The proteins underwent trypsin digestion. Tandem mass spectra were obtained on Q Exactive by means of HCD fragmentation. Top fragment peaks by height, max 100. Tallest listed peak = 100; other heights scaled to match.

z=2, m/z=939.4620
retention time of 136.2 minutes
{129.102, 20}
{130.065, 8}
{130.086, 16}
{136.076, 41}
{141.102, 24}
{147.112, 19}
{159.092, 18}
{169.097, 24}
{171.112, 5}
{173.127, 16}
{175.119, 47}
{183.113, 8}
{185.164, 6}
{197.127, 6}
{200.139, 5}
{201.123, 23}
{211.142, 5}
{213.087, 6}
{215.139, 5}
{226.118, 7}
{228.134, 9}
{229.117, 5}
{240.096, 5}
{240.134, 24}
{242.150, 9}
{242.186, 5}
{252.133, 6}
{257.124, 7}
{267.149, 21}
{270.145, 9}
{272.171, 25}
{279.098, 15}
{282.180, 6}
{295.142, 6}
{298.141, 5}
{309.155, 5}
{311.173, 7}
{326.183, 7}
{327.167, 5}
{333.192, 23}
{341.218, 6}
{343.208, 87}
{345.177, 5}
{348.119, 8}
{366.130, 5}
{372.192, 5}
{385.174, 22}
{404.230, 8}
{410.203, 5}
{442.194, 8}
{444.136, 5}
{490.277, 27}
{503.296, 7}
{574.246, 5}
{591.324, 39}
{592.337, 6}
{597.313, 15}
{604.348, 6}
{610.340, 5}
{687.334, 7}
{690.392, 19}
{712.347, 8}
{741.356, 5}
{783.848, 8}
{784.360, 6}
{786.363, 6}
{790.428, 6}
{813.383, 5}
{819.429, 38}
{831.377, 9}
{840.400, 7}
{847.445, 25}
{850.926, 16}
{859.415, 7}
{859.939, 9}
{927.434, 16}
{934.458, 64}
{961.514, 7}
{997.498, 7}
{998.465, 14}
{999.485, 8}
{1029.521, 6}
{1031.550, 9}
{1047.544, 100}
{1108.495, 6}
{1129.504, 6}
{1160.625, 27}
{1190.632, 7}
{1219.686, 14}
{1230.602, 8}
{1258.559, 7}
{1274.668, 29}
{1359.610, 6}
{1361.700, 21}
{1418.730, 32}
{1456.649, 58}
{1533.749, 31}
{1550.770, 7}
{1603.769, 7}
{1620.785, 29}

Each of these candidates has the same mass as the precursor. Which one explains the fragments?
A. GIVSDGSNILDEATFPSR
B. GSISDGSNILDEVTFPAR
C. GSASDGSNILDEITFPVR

B, peptide GSISDGSNILDEVTFPAR.

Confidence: 0.99
Annotated peaks: 175.119: y1, 343.208: y3, 490.277: y4, 591.324: y5, 690.392: y6, 819.429: y7, 934.458: y8, 1047.544: y9, 1160.625: y10, 1274.668: y11, 1361.700: y12, 1418.730: y13, 1533.749: y14, 1620.785: y15, 345.177: b4, 831.377: b9, 326.183: y3-NH3, 1029.521: y9-H2O, 1603.769: y15-NH3, 240.134: b3-H2O, 327.167: b4-H2O, 442.194: b5-H2O, 813.383: b9-H2O, 927.434: b10-NH3, 141.102: int PA-CO, 169.097: int PA, 173.127: int SI-CO, 183.113: int SI-H2O, 200.139: int NI-CO, 201.123: int SI, 228.134: int NI, 229.117: int LD, 341.218: int NIL